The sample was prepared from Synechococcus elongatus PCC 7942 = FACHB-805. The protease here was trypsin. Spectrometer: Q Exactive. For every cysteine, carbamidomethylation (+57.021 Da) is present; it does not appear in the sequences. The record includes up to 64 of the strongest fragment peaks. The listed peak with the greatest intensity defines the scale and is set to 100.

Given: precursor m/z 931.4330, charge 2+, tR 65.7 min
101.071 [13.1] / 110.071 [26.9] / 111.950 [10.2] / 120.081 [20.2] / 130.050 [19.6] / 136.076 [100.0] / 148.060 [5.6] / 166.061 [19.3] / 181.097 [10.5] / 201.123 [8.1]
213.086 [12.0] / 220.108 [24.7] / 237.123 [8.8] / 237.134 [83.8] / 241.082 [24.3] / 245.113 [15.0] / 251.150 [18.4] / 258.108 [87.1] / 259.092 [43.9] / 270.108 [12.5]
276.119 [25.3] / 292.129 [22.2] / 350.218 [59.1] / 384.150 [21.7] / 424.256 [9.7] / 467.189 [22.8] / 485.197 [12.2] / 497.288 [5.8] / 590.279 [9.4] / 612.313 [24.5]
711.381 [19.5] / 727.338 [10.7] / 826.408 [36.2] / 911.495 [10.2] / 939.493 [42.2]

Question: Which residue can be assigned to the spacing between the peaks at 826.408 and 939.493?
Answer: Observed 113.085, residue mass 113.084, matched to leucine or isoleucine (L/I).

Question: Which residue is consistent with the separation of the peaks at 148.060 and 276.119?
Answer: A gap of 128.059 fits glutamine (Q), residue mass 128.059.

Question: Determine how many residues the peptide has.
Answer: The peptide has 16 residues.

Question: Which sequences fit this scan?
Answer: VHLFDVDLPDGNTYQE
Certainty: 99%

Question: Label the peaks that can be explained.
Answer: [(101.071, "imm Q"), (110.071, "imm H"), (120.081, "imm F"), (130.050, "y1-H2O+"), (136.076, "imm Y"), (148.060, "y1+"), (213.086, "internal PD"), (237.134, "b2+"), (251.150, "internal HL"), (258.108, "y2-H2O+"), (259.092, "y2-NH3+"), (270.108, "internal PDG"), (276.119, "y2+"), (292.129, "internal YQ"), (350.218, "b3+"), (384.150, "internal PDGN"), (485.197, "internal PDGNT"), (497.288, "b4+"), (612.313, "b5+"), (711.381, "b6+"), (826.408, "b7+"), (911.495, "a8+"), (939.493, "b8+")]

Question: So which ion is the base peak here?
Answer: m/z 136.076: imm Y, the immonium ion of tyrosine.

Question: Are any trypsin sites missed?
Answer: No missed sites.